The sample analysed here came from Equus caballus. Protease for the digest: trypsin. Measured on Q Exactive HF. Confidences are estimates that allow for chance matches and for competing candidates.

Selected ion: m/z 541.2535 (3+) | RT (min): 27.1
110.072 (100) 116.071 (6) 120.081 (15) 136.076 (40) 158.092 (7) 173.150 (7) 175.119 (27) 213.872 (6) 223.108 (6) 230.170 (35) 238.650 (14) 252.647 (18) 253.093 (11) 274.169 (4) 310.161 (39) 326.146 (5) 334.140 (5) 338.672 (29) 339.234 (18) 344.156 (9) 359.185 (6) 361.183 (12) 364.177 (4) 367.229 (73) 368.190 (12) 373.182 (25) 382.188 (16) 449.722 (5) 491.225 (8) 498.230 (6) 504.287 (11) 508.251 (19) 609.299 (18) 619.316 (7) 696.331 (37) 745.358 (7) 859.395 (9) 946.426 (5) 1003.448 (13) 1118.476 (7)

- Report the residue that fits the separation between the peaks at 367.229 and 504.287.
  The peaks are 137.058 apart, matching histidine (H) with residue mass 137.059.

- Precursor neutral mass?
  With 1.00728 as the proton mass, (m/z − 1.00728) × 3 = 1620.739 Da.

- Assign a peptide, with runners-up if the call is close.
  (tmt)-HHDGSYSTFGER
Estimated probability: 99%

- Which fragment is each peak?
  imm. H = 110.072; b1 = 367.229; imm. Y = 136.076; b3 2+ = 310.161; y6 = 696.331; tag ion = 230.170; b4 2+ = 338.672; y1 = 175.119; b5-H2O 2+ = 373.182; y4 = 508.251; a1 = 339.234; y5 = 609.299; b2 2+ = 252.647; b5 2+ = 382.188; imm. F = 120.081; y9 = 1003.448; y3 = 361.183; internal HD = 253.093; b2 = 504.287; y7 = 859.395; y3-NH3 = 344.156; y4-NH3 = 491.225; b3 = 619.316; y1-NH3 = 158.092; y10 = 1118.476; b5-H2O = 745.358; b7-H2O 2+ = 498.230; internal FGE = 334.140; y8 = 946.426

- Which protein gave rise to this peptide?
  Alpha-2-macroglobulin (A2M, F6RI47), residues 1023 to 1034.

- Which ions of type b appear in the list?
  b1, b2, b3, b4 and b5.

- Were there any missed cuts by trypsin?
  No, none.

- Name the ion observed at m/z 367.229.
  m/z: 367.229 | Ion: b1 | Description: the first residue (H), charge 1+